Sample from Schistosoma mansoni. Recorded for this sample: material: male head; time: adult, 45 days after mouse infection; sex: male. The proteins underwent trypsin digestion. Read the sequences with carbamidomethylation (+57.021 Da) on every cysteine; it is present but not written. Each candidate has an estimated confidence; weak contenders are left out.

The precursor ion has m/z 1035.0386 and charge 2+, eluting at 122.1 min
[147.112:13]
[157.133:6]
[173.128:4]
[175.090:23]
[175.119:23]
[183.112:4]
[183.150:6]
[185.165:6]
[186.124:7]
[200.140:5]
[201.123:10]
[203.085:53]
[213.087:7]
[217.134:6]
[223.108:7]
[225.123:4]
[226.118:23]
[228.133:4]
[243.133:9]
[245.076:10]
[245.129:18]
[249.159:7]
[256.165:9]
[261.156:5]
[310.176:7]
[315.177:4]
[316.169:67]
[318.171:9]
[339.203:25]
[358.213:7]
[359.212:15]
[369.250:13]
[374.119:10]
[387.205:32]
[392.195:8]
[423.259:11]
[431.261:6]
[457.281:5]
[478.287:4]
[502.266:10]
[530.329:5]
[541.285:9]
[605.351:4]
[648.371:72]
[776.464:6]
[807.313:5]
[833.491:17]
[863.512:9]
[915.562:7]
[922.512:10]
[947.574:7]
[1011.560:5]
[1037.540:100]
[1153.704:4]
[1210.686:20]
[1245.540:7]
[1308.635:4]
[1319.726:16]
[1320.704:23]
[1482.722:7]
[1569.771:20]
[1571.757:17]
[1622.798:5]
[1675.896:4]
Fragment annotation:
* 147.11 = y1 +K
* 310.18 = y2 +Y
* 423.26 = y3 +L
* 648.37 = y5 +PQ
* 776.46 = y6 +K
* 833.49 = y7 +G
* 1569.77 = y13
* 203.09 = b2 +AM
* 316.17 = b3 +L
* 387.21 = b4 +A
* 175.09 = a2
* 359.21 = a4
* 339.20 = PQL internal
* 374.12 = DEE internal
* 502.27 = PQLY internal
Candidate sequences:
1) AMLAISYDEELGKPQLYK (prob. 0.99)
Modified residues: none | Chemical formula: C94H149N21O29S | Calculated mass: 2068.0551 Da | Intensity explained: 43% | Cleavages seen: 10 of 17 | Taxon: Schistosoma mansoni | Observed mass: 2068.063 Da | Termini: one end was not made by the enzyme | Order not fixed by the main ion series: A1-M2, S6-L11, P14-Q15